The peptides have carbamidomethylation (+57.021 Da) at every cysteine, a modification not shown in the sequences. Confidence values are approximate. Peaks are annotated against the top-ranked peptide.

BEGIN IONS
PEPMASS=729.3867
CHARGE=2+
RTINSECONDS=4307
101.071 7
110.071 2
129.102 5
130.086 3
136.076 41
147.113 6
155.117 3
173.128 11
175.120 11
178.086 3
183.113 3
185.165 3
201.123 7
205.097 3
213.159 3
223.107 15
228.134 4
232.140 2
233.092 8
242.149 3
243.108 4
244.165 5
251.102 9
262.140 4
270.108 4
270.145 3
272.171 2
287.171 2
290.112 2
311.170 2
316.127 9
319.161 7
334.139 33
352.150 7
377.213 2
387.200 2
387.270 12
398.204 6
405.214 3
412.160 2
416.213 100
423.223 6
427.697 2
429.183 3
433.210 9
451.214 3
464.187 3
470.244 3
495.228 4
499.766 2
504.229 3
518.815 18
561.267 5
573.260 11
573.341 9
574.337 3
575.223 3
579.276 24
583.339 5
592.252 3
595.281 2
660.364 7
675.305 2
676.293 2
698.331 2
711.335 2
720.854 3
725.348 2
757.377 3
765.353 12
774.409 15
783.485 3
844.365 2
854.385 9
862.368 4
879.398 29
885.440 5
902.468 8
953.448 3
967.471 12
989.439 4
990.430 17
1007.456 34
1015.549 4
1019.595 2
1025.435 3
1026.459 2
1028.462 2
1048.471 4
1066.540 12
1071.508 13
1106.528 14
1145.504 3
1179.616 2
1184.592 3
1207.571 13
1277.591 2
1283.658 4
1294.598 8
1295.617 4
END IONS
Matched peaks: 136.076 = imm(Y), 175.120 = y1, 387.270 = y3, 518.815 = y9^2, 573.341 = y5, 574.337 = y10-18^2, 583.339 = y10^2, 675.305 = b5, 783.485 = y7, 885.440 = b7, 1019.595 = y9-17, 1071.508 = b9, 1184.592 = b10, 1283.658 = b11
Proposed peptides:
1. YEEPRPIADIVR [95%]
Chemical formula: C65H104N18O20 | Theoretical neutral mass: 1456.7674 Da | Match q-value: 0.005 | Neutral mass: 1456.759 Da | Residues the ladder does not order: Y1-E2, P4-R5, P6-I7, A8-D9
Likely also present: YSTVQNWYPGDK [z=2] - 147.113 = y1, 251.102 = b2, 262.140 = y2, 319.161 = y3, 352.150 = b3, 416.213 = y4, 451.214 = b4, 579.276 = b5, 765.353 = y6, 879.398 = b7, 1007.456 = y8, 1106.528 = y9, 1207.571 = y10, 1294.598 = y11

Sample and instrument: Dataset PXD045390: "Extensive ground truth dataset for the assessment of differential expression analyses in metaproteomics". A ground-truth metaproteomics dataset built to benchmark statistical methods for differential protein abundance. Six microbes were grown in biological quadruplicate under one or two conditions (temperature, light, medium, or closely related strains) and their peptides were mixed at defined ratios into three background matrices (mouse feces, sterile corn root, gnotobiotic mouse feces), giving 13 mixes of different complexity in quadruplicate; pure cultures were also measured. Digestion of the proteins employed trypsin. Instrument: Orbitrap Exploris 480, HCD.